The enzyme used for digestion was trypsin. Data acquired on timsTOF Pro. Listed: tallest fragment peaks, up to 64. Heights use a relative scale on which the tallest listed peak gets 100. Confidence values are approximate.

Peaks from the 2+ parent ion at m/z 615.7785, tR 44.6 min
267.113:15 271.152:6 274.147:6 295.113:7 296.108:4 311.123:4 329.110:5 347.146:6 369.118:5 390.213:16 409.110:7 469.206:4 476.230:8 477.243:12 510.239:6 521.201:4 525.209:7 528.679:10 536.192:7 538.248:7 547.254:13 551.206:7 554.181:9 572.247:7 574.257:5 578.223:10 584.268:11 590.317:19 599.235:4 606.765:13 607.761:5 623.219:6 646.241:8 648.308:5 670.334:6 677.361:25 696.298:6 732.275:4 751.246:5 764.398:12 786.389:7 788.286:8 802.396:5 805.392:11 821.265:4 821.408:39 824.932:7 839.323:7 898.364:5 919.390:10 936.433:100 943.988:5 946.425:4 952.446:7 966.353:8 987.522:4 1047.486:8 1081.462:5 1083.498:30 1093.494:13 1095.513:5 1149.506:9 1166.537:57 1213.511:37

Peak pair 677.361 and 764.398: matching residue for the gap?
With a residue mass of 87.032, serine (S) matches the gap of 87.037.

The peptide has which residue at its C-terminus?
Lysine [K].

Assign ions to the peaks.
y3 +GWK 390.21
y4 +S 477.24
y6 +SI 677.36
y7 +S 764.40
y8 +G 821.41
y9 +D 936.43
y10 +F 1083.50
b2 +M(ox)F 295.11
b5 +DGS 554.18
b9 898.36
b6-18 623.22
a2 267.11
prec-18^2+ 606.77

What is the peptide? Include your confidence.
M(ox)FDGSSISGWK (confident)